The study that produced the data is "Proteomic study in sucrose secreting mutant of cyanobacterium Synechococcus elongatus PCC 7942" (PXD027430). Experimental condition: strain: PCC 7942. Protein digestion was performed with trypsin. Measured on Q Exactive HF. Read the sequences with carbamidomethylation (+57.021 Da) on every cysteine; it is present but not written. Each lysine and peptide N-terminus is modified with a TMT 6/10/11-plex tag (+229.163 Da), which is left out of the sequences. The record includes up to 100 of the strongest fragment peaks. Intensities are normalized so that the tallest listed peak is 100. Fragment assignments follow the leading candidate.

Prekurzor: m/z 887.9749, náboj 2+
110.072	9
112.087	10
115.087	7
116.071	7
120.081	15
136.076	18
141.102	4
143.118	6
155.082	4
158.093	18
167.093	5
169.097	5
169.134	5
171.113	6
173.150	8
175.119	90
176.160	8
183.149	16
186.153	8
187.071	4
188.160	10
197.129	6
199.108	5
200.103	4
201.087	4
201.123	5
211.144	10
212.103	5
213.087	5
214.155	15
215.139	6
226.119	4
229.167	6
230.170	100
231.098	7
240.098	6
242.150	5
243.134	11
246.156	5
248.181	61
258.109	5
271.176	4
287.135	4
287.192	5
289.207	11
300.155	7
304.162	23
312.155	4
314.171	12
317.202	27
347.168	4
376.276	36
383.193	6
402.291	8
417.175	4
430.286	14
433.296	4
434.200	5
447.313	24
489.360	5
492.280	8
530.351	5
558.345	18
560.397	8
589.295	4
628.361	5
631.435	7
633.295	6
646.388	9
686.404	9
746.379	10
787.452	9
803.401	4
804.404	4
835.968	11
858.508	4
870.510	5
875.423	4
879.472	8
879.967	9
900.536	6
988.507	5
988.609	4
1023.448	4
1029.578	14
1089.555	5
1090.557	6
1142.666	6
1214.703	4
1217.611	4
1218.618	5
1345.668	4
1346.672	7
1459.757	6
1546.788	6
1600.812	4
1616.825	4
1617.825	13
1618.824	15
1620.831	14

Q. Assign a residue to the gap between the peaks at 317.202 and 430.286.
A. The two peaks differ by 113.084; this matches leucine or isoleucine (L/I), residue mass 113.084.

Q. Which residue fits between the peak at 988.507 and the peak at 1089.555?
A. Spacing 101.048 -> threonine (T), residue mass 101.048.

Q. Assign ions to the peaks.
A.
y1 +R: 175.12
y3 +GD: 347.17
y4 +S: 434.20
y6 +AQ: 633.30
y7 +L: 746.38
y8 +E: 875.42
y9 +L: 988.51
y10 +T: 1089.56
y11 +Q: 1217.61
y12 +Q: 1345.67
b1 +S: 317.20
b2 +L: 430.29
b3 +Q: 558.35
b4 +Q: 686.40
b5 +T: 787.45
b6 +L: 900.54
b7 +E: 1029.58
b8 +L: 1142.67
y1-NH3: 158.09
y4-NH3: 417.18
a1: 289.21
a2: 402.29
a3: 530.35
precursor-NH3^2+: 879.47
int. AQS: 287.14
int. ELA: 314.17
imm(R-NH3): 112.09
tag ion: 230.17
precursor-NH3^2+ iso1: 879.97
y10 iso1: 1090.56
y11 iso1: 1218.62

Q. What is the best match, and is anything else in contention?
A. SLQQTLELAQSGDR
Probability: 0.99

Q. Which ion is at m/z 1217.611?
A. That's y11 at m/z 1217.611, in other words the last 11 residues (QTLELAQSGDR), charge 1+.